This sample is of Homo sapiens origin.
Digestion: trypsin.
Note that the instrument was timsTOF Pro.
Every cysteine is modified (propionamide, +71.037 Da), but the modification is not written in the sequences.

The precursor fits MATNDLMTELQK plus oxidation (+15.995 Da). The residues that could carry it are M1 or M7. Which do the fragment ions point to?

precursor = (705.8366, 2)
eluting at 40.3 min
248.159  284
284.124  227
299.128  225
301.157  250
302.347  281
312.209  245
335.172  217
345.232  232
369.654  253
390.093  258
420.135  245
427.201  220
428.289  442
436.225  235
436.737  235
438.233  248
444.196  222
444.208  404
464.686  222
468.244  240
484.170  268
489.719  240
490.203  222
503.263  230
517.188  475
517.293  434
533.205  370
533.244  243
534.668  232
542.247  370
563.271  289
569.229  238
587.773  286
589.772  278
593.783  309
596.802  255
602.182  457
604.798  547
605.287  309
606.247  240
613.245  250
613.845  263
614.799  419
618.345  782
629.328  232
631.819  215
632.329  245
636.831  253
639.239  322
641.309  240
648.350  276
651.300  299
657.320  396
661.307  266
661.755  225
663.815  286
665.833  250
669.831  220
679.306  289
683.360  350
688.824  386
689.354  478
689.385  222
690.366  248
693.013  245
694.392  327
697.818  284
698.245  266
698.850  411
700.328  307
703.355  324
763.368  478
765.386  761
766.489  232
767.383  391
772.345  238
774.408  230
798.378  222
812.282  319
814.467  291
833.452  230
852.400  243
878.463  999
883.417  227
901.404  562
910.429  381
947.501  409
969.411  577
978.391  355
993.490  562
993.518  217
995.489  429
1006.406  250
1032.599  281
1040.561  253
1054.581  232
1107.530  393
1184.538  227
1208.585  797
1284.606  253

M7 is the site: MATNDLM[+15.9949]TELQK. On the basis of y_6 at 765.386, y_7 at 878.463 and y_10 at 1208.585, the site that fits is M7, not M1.

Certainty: 99%
Annotated peaks: 517.293 y_4, 533.205 b_5, 604.798 y_10^2+, 618.345 y_5, 765.386 y_6, 814.467 y_7-CH4SO, 878.463 y_7, 993.490 y_8, 1006.406 b_9-NH3, 1107.530 y_9, 1208.585 y_10